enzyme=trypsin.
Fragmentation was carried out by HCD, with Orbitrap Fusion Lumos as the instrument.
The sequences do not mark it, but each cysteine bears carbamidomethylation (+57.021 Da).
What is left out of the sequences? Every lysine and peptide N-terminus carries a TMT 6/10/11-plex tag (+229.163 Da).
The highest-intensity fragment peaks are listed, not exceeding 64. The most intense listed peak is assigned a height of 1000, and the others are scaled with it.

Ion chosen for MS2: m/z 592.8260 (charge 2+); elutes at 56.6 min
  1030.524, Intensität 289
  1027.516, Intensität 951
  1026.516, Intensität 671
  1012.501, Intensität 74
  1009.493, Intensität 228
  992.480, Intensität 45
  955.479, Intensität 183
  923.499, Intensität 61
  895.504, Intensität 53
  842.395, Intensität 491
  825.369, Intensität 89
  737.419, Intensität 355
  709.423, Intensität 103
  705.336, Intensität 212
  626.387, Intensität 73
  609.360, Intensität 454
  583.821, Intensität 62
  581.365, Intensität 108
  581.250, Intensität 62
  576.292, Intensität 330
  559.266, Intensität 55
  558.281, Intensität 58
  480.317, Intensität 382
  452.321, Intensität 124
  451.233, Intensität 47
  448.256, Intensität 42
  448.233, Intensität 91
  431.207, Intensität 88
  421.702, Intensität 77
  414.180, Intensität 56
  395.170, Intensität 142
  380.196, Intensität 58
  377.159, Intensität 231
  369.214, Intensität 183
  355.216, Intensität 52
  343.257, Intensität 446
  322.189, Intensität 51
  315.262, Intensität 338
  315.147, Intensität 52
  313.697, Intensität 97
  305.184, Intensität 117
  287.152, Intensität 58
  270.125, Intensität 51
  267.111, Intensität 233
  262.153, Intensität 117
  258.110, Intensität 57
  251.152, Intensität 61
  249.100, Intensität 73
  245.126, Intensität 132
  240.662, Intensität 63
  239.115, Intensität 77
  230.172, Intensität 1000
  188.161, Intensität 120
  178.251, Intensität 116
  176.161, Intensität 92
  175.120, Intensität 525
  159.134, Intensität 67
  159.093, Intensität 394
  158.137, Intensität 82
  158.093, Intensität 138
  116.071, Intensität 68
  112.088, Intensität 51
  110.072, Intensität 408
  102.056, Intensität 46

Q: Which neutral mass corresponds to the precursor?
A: Using (m/z − 1.00728) × 2, the mass is 1183.637 Da.

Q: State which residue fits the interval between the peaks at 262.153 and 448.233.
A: The gap equals 186.080 and corresponds to tryptophan (W), which has a residue mass of 186.079.

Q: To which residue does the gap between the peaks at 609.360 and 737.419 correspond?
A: The observed gap, 128.059, agrees with the residue mass of glutamine (Q), 128.059.

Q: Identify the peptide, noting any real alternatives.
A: LHEQWSR
Conf.: 0.99

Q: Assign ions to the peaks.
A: 102.056 Imm-E, 110.072 Imm-H, 112.088 Imm-R-NH3, 158.093 y1-NH3, 159.093 Imm-W, 175.120 y1, 230.172 whole tag, 239.115 HE-CO internal, 245.126 y2-NH3, 249.100 HE-H2O internal, 258.110 EQ internal, 262.153 y2, 267.111 HE internal, 287.152 QW-CO internal, 315.147 QW internal, 315.262 a1, 343.257 b1, 369.214 b4^2, 377.159 HEQ-H2O internal, 395.170 HEQ internal, 421.702 y6^2, 431.207 y3-NH3, 448.233 y3, 452.321 a2, 480.317 b2, 558.281 y4-H2O, 559.266 y4-NH3, 576.292 y4, 581.250 HEQW internal, 581.365 a3, 583.821 prec-H2O^2, 609.360 b3, 705.336 y5, 709.423 a4, 737.419 b4, 825.369 y6-NH3, 842.395 y6, 895.504 a5, 923.499 b5